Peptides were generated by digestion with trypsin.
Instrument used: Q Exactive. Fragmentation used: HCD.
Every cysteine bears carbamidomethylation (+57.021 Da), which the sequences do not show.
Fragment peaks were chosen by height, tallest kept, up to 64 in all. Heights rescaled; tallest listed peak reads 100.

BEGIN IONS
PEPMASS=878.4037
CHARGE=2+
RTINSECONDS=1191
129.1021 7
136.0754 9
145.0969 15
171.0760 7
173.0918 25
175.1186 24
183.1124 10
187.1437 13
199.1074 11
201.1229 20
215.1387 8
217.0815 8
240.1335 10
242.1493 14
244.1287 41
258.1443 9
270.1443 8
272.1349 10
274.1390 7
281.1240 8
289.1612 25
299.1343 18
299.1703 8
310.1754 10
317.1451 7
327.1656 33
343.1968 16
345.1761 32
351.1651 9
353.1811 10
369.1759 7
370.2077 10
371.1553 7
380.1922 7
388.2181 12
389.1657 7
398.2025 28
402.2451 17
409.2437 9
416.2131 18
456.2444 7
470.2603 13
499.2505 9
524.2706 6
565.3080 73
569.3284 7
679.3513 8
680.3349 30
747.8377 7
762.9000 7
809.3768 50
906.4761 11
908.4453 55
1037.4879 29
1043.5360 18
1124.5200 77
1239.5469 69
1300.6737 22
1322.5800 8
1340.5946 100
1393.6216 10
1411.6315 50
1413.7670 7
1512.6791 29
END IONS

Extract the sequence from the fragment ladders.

The precursor has m/z 878.4037 and charge 2+, which gives a neutral mass of 1754.793 Da.

The y ladder begins at 19.018 (water plus a proton) and is read from the C-terminus:
y1 175.1186: +156.1008 = R
y2 289.1612: +114.0426 = N
y3 402.2451: +113.0839 = L/I
y4 565.3080: +163.0629 = Y
y5 680.3349: +115.0269 = D
y6 809.3768: +129.0419 = E
y7 908.4453: +99.0685 = V
y8 1037.4879: +129.0426 = E
y9 1124.5200: +87.0321 = S
y10 1239.5469: +115.0269 = D
y11 1340.5946: +101.0477 = T
y12 1411.6315: +71.0369 = A
y13 1512.6791: +101.0476 = T
End of the y ladder to MH+: 243.12 = tentatively D + K, or R + S, order unknown

b series, N-terminal end first, starting from the mass of a proton (1.007):
b? 244.1287: +243.1214 = tentatively D + K, or R + S, order unknown
b? 345.1761: +101.0474 = T
b? 416.2131: +71.0370 = A

The steps fix [gap 243.1214]TATDSEVEDYLNR, where a mass stands for residues that they leave open. Each L may be isoleucine.

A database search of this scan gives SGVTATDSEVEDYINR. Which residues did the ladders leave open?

243.1214 Da is SGV, whose residues add up to 243.122.
The whole peptide comes to 1754.796 Da, against 1754.793 measured.

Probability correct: 0.99
Peak labels:
Y immonium	136.08
TA-CO internal	145.10
TA internal	173.09
y1	175.12
VT-H2O internal	183.11
VT internal	201.12
TD internal	217.08
GVT-H2O internal	240.13
b3	244.13
GVT internal	258.14
y2-NH3	272.13
TAT internal	274.14
y2	289.16
b4-H2O	327.17
b4	345.18
a5	388.22
TATD internal	389.17
b5-H2O	398.20
y3	402.25
b5	416.21
b6-H2O	499.25
y4	565.31
y5	680.33
y13-H2O^2	747.84
y6	809.38
y7	908.45
y8	1037.49
y9	1124.52
y10	1239.55
y11-H2O	1322.58
y11	1340.59
y12-H2O	1393.62
y12	1411.63
y13	1512.68